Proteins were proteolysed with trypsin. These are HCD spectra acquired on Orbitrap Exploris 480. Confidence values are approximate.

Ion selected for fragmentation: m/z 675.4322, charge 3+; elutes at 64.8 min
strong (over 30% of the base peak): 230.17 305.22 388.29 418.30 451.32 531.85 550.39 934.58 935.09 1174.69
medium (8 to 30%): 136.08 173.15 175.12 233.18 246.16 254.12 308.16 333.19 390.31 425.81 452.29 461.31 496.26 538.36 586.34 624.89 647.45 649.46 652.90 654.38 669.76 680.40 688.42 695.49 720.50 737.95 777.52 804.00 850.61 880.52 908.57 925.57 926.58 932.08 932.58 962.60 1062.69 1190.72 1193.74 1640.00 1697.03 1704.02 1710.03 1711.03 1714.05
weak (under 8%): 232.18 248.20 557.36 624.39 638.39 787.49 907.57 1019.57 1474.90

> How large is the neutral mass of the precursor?
2023.275 Da, which is the difference m/z − 1.00728 multiplied by 3.

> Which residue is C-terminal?
Lysine, written K.

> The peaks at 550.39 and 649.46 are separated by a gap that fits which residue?
Observed 99.07, residue mass 99.07, matched to valine (V).

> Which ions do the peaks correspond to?
y1 = 451.32; y2 = 550.39; y3 = 649.46; y4 = 720.50; y5 = 777.52; y7 = 962.60; y9 = 1174.69; y10²⁺ = 804.00; b1 = 418.30; b2 = 850.61; b2²⁺ = 425.81; b4 = 1062.69; b4²⁺ = 531.85; b6²⁺ = 624.39; b7²⁺ = 652.90; b8²⁺ = 688.42; b9 = 1474.90; b9²⁺ = 737.95; b10²⁺ = 787.49; a1 = 390.31; precursor-NH3³⁺ = 669.76; whole tag = 305.22; b6²⁺ isotope = 624.89

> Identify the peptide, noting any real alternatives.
{"[+304.2071]-IK[+304.2071]PDANGAVVK[+304.2071]": 0.99}

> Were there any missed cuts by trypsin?
No missed cleavages.

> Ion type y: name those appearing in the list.
y1, y2, y3, y4, y5, y7, y9 and y10.